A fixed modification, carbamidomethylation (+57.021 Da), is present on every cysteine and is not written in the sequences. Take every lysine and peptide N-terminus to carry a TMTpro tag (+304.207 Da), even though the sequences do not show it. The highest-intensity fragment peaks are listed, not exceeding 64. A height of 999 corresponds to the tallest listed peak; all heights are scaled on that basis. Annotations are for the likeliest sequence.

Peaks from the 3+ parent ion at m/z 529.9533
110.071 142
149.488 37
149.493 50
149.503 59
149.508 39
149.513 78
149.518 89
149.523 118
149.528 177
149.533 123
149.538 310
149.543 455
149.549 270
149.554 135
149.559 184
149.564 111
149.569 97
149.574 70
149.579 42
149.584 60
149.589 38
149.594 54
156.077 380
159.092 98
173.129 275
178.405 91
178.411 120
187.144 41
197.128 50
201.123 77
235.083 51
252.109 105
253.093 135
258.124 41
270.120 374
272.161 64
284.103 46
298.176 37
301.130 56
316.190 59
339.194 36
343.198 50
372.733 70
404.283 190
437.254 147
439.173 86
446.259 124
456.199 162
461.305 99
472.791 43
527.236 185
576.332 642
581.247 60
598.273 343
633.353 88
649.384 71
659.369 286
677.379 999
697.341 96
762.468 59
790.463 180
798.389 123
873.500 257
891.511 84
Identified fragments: y1 = 156.077, y2 = 270.120, y3 = 456.199, y4 = 527.236, y5 = 598.273, y6 = 697.341, y7 = 798.389, b1 = 404.283, b2 = 461.305, b3 = 576.332, b4 = 677.379, b5 = 790.463, b6 = 891.511, y2-H2O = 252.109, y2-NH3 = 253.093, y3-NH3 = 439.173, y5-NH3 = 581.247, b4-H2O = 659.369, b6-H2O = 873.500, a4 = 649.384, a5 = 762.468, int TV-CO = 173.129, int TV = 201.123, int AW = 258.124, int TVA = 272.161, int WN = 301.130, int TVAA = 343.198, imm(H) = 110.071, imm(W) = 159.092
Putative peptide: VGDTITVAAWNH [0.99]
PTMs: only the fixed ones
Elemental formula: C65[13C]7H111N17[15N]2O21
Monoisotopic mass: 1586.8377 Da
Precursor error: +0.2 ppm
Backbone bonds with an ion: 11 of 11
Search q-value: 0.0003
Protein: Leucine zipper protein 1 (LUZP1, Q86V48)
Position in protein: 1009-1020

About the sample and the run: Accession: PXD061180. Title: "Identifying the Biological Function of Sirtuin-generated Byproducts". organism=Homo sapiens. Conditions of this sample: strain: HCT116; material: cell lysate; extract: soluble fraction after 48-58 °C heat gradient; multiplexed treatments: water control, O-acetyl-ADP-ribose, ADP-ribose, nicotinamide, NAD, AMP (1 mM each). Protein digestion was performed with trypsin. MS2 spectra: HCD, acquired on Orbitrap Fusion Lumos.